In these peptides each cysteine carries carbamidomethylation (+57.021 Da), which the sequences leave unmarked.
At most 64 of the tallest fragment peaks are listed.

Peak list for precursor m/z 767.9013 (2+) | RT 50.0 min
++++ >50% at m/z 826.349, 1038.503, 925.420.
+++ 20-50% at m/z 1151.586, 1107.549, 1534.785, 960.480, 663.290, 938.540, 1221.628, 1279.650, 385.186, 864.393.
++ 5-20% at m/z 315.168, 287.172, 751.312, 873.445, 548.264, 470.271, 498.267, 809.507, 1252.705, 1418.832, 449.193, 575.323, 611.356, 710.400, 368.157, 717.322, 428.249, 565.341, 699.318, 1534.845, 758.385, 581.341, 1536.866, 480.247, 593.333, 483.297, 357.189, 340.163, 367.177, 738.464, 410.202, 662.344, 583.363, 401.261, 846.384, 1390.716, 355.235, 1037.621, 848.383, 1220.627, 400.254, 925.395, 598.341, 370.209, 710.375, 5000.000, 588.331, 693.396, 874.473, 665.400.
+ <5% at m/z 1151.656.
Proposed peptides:
* SGGLIFSYEHSIPK	almost certain, 99%
Mods: none | Elemental formula: C71H107N17O21 | Intensity explained: 22% | Backbone bonds with an ion: 7 of 13 | Measured neutral mass: 1533.788 Da
Fragment annotation: 581.341 (y5+); 710.375 (y6+); 873.445 (y7+); 960.480 (y8+); 1107.549 (y9+); 1220.627 (y10+); 1390.716 (y12+); 315.168 (b4+); 428.249 (b5+); 575.323 (b6+); 662.344 (b7+); 287.172 (a4+); 400.254 (a5+); 1534.785 (precursor+)
Probable second peptide in the scan: GAQGAILVYDVCNR, 2+, precursor 768.39. Ions: 449.193 (y3+); 498.267 (b6+); 548.264 (y4+); 663.290 (y5+); 826.349 (y6+); 925.420 (y7+); 1038.503 (y8+); 1151.586 (y9+); 1279.650 (y11+)

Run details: Species sampled: Adineta vaga. Conditions of this sample: material: whole animal soluble protein extract. Cleaved with trypsin. Instrument for these spectra: timsTOF Pro.